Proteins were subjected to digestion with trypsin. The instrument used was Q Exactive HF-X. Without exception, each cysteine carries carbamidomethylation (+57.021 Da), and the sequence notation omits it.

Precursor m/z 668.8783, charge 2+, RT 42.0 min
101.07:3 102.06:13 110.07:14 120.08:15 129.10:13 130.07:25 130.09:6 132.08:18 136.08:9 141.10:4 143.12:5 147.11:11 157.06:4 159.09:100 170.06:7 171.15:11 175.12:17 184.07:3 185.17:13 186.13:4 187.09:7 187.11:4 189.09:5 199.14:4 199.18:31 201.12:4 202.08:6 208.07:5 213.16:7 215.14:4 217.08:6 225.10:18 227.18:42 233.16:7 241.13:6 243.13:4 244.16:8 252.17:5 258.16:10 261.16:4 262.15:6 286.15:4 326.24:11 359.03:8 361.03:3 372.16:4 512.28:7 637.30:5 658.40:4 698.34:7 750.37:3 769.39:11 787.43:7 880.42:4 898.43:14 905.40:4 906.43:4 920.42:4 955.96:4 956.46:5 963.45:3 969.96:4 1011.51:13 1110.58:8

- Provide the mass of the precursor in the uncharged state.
  1335.742 Da, calculated as (m/z − 1.00728) × 2.

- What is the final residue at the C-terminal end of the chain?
  That is lysine (K).

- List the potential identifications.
  LLVLEAADHLDK
Chance of being right: 99%

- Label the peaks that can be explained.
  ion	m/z
imm. E	102.06
imm. H	110.07
y1-H2O	129.10
y1-NH3	130.09
y1	147.11
a2	199.18
b2	227.18
b3	326.24
y4	512.28
y6	698.34
y7	769.39
y8-H2O	880.42
y8	898.43
y9	1011.51
y10	1110.58

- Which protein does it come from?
  Probable acyl-CoA dehydrogenase IBR3 (IBR3, Q8RWZ3), residues 735 to 746 (not unique: other genes encoding it, 2).

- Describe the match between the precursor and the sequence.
  We calculate m/z 668.8772, so the error is +1.7 ppm.

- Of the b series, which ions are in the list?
  b2 and b3.